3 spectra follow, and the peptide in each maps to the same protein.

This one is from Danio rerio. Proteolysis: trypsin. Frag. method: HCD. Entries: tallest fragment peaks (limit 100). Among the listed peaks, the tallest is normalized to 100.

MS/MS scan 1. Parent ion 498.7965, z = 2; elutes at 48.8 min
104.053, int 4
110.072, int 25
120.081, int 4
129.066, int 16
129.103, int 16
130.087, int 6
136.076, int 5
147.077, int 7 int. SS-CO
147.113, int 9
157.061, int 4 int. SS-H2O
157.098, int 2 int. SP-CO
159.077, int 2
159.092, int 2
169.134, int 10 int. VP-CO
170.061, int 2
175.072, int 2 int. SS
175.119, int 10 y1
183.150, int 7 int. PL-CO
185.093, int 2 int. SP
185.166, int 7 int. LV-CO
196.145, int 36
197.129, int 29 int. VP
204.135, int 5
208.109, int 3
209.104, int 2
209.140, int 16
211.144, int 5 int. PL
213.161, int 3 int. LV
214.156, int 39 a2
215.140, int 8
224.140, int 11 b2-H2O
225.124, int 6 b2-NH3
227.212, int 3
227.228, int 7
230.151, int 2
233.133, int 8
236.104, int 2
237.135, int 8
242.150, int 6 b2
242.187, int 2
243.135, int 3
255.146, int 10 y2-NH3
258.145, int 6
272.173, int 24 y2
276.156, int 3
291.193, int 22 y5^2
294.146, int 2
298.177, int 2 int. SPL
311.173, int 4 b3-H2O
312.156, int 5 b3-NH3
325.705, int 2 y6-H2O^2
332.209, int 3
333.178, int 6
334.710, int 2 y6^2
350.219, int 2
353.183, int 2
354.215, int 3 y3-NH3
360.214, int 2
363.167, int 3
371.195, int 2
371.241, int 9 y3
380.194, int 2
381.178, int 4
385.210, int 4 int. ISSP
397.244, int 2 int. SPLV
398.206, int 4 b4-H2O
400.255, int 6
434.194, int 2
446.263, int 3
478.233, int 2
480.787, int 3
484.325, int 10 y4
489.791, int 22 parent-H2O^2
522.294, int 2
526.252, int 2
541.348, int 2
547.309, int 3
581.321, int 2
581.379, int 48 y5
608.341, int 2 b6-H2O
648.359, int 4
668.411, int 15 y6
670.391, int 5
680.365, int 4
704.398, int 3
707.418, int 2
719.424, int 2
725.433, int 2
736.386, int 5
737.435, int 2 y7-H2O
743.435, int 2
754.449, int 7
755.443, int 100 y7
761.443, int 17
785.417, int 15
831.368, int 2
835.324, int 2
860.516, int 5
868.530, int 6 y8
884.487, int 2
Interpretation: QISSPLVPR (confidence 0.99)

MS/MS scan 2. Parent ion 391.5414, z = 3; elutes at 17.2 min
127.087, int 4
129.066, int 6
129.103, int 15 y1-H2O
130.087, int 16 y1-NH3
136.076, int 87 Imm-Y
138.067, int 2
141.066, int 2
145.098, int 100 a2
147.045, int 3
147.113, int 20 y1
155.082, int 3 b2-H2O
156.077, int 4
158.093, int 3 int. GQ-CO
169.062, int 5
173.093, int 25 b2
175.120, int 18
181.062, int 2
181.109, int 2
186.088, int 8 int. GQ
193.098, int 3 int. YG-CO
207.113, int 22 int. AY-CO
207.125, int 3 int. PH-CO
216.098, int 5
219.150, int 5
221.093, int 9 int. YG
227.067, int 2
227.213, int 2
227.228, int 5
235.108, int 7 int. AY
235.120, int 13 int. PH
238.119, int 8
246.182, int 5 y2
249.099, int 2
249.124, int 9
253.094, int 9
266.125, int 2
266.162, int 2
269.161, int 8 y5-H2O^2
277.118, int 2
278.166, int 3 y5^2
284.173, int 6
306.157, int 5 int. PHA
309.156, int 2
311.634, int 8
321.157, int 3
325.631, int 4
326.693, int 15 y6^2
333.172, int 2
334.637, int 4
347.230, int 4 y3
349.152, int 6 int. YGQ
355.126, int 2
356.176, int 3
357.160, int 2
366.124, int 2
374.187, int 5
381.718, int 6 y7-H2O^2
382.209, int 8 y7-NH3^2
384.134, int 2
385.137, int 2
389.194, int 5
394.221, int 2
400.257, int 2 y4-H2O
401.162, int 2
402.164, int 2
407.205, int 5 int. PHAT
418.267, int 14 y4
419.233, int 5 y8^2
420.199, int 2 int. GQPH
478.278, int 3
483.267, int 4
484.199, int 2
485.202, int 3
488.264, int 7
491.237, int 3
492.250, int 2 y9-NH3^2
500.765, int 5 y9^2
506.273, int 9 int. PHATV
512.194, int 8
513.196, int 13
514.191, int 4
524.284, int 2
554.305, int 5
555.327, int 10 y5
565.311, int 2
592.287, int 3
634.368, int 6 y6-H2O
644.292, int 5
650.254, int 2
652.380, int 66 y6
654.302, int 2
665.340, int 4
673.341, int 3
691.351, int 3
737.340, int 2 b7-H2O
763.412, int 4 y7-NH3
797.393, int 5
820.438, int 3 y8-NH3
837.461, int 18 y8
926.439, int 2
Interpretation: TAYGQPHATVK (confidence 0.99)

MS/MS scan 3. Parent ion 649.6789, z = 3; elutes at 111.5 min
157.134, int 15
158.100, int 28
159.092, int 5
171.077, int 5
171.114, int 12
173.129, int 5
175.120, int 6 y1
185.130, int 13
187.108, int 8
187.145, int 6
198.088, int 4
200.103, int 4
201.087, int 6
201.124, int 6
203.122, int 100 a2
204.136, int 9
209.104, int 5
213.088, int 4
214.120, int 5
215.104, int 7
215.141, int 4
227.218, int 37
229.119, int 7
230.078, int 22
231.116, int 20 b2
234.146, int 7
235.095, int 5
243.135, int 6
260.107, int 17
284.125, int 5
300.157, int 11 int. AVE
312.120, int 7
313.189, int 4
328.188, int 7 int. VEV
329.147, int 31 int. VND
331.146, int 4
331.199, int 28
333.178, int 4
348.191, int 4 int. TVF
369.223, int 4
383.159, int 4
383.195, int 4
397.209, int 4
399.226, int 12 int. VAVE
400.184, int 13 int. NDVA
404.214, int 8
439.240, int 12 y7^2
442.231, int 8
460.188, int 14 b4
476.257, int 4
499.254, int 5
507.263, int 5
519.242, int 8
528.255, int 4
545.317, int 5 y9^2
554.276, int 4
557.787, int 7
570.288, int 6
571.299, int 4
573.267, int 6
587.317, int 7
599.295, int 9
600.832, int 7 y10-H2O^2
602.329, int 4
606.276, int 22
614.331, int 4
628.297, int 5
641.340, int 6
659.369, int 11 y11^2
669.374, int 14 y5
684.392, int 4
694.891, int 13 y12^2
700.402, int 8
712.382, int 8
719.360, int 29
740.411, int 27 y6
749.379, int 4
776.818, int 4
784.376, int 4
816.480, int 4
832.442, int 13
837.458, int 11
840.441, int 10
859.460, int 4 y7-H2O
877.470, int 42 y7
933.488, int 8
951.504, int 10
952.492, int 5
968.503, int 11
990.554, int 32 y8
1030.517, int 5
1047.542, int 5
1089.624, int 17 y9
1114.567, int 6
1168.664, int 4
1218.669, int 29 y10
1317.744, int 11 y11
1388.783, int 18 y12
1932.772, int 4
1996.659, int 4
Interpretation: MVNDVAVEVIHATVFFR (confidence 0.99)
Probably co-isolated: MQAELDNVNTLLSDAEGK (3+), giving 204.136 = y2 | 260.107 = b2 | 331.146 = b3 | 333.178 = y3 | 404.214 = y4 | 519.242 = y5 | 606.276 = y6 | 719.360 = y7 | 832.442 = y8 | 933.488 = y9 | 1047.542 = y10

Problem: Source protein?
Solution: Zona pellucida protein AX 4 (zpax4, F1R4N4).

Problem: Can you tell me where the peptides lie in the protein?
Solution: TAYGQPHATVK (230-240), MVNDVAVEVIHATVFFR (241-257), QISSPLVPR (385-393).

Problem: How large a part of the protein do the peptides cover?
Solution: They cover 4% of the protein, 37 of its 833 residues.